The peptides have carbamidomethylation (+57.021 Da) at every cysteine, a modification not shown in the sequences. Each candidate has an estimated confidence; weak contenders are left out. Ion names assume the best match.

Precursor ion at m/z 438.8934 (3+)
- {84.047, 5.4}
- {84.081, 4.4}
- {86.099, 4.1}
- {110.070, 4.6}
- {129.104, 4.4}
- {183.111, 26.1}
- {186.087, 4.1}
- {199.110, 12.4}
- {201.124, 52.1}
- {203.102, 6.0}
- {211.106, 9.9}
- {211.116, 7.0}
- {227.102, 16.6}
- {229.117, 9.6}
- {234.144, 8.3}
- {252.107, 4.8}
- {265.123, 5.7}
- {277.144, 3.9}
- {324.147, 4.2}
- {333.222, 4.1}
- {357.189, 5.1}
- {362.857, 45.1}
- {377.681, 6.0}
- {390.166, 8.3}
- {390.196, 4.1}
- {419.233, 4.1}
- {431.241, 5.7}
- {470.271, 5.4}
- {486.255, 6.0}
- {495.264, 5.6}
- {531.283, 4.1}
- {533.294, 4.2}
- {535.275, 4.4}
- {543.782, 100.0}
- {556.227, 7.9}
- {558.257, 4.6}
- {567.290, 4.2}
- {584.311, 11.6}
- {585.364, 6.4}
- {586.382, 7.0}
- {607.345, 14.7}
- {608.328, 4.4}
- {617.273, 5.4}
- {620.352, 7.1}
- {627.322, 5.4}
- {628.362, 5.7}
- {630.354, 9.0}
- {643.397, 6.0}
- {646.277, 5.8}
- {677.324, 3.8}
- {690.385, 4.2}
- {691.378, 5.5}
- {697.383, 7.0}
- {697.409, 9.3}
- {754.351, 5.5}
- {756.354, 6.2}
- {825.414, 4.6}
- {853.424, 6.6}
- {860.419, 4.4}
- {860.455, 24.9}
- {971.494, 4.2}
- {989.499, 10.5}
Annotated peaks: imm. K-17 at 84.081 | imm. L/I at 86.099 | imm. H at 110.070 | a2 at 201.124 | b2-18 at 211.106 | internal-PE at 227.102 | b2 at 229.117 | y2 at 234.144 | internal-NH at 252.107 | y9(3+) at 362.857 | internal-PEY at 390.166 | y4 at 470.271 | y8-18(2+) at 486.255 | y8(2+) at 495.264 | y9-17(2+) at 535.275 | y9(2+) at 543.782 | y5-17 at 567.290 | y5 at 584.311 | y6 at 697.409 | internal-PEYLNH at 754.351 | y7 at 860.455 | y8-18 at 971.494 | y8 at 989.499
Best candidate: EVPEYLNHVSK (99%)
PTMs: none
Formula: C59H91N15O19
Theoretical neutral mass: 1313.6616 Da
Share of listed intensity explained: 59%
Bonds covered: 7 of 10
Species: Homo sapiens
Measured neutral mass: 1313.658 Da
Order not fixed by the main ion series: E1-V2, H8-V9, S10-K11

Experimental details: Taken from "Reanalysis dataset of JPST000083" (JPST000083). The sample was taken from Homo sapiens. Sample conditions: strain: 414C2 induced pluripotent stem cell line; material: cells. Proteolysis: trypsin. The measurements were made on TripleTOF 5600.